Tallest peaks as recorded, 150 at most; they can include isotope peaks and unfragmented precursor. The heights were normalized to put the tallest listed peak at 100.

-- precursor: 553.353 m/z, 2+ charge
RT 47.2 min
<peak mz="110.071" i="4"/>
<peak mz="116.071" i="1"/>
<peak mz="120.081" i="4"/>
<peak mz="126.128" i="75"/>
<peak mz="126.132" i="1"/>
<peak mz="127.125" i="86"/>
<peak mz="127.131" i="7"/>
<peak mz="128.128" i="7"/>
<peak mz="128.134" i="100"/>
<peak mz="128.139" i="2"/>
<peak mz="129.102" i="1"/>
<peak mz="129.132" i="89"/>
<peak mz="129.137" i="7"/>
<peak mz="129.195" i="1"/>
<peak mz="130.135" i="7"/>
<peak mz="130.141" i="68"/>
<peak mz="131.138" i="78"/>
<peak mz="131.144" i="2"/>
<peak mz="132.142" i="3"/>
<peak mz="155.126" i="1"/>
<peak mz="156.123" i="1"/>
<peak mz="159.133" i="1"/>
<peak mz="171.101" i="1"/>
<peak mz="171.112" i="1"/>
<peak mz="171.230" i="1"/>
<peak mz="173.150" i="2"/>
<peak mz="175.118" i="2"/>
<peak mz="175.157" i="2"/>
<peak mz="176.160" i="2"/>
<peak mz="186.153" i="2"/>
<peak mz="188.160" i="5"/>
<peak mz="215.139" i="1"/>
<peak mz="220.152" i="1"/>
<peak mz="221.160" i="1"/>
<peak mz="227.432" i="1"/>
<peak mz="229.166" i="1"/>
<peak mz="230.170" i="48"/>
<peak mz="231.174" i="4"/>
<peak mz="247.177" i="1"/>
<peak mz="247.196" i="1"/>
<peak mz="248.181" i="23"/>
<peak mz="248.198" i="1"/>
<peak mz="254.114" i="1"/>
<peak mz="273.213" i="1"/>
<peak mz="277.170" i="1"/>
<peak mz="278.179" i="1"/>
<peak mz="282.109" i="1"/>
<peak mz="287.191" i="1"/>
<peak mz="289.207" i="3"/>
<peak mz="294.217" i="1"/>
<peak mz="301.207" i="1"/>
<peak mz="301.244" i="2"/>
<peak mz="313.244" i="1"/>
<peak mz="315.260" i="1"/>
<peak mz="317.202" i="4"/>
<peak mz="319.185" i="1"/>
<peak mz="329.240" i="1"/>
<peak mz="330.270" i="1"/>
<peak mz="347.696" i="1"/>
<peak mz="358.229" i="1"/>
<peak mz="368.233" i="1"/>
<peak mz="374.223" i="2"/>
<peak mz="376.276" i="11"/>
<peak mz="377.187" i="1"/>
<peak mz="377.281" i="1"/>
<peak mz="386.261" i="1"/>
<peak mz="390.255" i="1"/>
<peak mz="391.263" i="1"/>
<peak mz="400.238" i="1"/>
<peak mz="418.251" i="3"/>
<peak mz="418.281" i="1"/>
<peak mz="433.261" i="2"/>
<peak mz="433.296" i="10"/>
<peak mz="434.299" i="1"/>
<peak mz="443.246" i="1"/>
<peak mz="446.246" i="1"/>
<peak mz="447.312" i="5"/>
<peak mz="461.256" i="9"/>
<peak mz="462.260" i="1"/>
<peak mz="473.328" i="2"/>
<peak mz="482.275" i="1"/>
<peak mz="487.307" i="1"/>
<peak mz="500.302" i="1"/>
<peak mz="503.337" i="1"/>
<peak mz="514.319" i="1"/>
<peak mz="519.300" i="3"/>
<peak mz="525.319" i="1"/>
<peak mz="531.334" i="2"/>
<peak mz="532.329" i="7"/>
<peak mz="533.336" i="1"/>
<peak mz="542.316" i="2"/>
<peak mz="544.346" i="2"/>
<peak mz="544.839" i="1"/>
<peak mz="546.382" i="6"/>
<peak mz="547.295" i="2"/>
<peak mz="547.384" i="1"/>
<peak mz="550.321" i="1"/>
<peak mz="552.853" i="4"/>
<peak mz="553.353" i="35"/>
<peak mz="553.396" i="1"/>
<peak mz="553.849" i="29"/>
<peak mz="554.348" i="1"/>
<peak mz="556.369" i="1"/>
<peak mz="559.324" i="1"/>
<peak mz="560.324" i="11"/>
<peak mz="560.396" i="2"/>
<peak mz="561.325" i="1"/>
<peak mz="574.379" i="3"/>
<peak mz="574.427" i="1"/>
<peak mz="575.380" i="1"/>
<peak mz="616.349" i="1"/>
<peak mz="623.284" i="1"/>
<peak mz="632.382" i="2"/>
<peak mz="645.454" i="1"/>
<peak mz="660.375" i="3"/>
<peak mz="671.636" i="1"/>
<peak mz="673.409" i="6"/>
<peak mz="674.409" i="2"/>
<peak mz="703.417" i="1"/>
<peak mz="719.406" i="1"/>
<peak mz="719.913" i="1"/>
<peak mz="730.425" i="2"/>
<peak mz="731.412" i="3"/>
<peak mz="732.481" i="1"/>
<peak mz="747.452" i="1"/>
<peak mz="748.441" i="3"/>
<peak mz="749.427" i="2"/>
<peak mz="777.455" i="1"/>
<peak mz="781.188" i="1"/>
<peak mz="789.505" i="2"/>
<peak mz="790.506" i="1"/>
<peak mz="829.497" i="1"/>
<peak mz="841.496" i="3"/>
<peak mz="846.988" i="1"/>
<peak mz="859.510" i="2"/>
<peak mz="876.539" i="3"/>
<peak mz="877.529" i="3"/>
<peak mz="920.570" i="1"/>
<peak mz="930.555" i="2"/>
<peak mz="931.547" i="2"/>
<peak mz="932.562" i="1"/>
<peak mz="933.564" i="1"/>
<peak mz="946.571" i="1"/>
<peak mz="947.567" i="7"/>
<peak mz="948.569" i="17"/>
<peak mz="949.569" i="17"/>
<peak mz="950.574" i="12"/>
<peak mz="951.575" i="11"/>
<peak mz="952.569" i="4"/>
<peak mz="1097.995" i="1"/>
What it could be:
#1 [TMT6plex]-SGSVIGK[TMT6plex] (prob. 99%)
Molecular formula: C43[13C]8H90N10[15N]2O14
Calculated mass: 1104.6909 Da
Backbone bonds with an ion: 6 of 6
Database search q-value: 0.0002
Peak identities: 126.128 is tag reporter | 126.132 is tag reporter | 127.125 is tag reporter | 127.131 is tag reporter | 128.128 is tag reporter | 128.134 is tag reporter | 128.139 is tag reporter | 129.132 is tag reporter | 129.137 is tag reporter | 130.135 is tag reporter | 130.141 is tag reporter | 131.138 is tag reporter | 131.144 is tag reporter | 132.142 is tag reporter isotope | 230.170 is tag ion | 231.174 is tag ion isotope | 289.207 is a1 | 317.202 is b1 | 358.229 is y5-NH3 2+ | 374.223 is b2 | 376.276 is y1 | 377.281 is y1 isotope | 433.261 is a3 | 433.296 is y2 | 434.299 is y2 isotope | 443.246 is b3-H2O | 461.256 is b3 | 462.260 is b3 isotope | 532.329 is a4 | 533.336 is a4 isotope | 542.316 is b4-H2O | 544.346 is precursor-H2O 2+ | 544.839 is precursor-NH3 2+ | 546.382 is y3 | 547.384 is y3 isotope | 553.353 is precursor 2+ | 560.324 is b4 | 561.325 is b4 isotope | 645.454 is y4 | 673.409 is b5 | 674.409 is b5 isotope | 730.425 is b6 | 732.481 is y5 | 789.505 is y6 | 790.506 is y6 isotope

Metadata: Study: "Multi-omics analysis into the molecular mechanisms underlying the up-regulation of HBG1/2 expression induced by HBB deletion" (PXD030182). Sample origin: Homo sapiens. Recorded for this sample: strain: HUDEP2; material: cells; mixed conditions: wild type and HBB knockout. Digestion was done with trypsin. Which instrument and fragmentation? LTQ Orbitrap and HCD.